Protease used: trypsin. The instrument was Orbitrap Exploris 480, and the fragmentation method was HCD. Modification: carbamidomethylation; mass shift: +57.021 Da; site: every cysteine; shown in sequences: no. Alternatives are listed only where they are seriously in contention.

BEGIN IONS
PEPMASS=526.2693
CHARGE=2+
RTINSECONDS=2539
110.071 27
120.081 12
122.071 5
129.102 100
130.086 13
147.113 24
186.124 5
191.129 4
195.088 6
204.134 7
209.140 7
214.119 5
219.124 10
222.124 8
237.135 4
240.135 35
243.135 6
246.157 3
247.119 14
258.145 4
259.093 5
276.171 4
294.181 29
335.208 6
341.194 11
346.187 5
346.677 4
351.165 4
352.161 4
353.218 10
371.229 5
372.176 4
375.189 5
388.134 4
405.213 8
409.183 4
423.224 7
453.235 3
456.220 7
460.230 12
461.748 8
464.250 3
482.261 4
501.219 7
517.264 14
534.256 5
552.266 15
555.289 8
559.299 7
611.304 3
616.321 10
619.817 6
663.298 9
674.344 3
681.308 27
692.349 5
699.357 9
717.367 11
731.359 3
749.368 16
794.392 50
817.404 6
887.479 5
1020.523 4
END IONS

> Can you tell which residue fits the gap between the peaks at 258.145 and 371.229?
The match is leucine or isoleucine (L/I): gap 113.084, residue mass 113.084.

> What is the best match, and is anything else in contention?
EKLEEEFK
ID confidence: firm
Runners-up: none

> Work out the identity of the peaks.
F immonium	120.081
y1-H2O	129.102
y1-NH3	130.086
y1	147.113
b2-H2O	240.135
internal-LE	243.135
b2	258.145
internal-EE	259.093
y2-H2O	276.171
y2	294.181
b3-H2O	353.218
b3	371.229
internal-LEE	372.176
internal-EEE	388.134
y3-H2O	405.213
y3	423.224
y7-NH3²⁺	453.235
y7²⁺	461.748
b4-H2O	482.261
internal-LEEE	501.219
parent-H2O²⁺	517.264
y4-H2O	534.256
y4	552.266
b5-H2O	611.304
y5-H2O	663.298
y5	681.308
y6	794.392

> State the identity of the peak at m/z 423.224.
It is y3 at m/z 423.224: the last 3 residues (EFK), charge 1+.

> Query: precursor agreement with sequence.
The calculated m/z comes out at 526.2689, for an error of +0.7 ppm.

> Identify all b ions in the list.
b2 and b3.

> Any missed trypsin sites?
1 missed, following K2.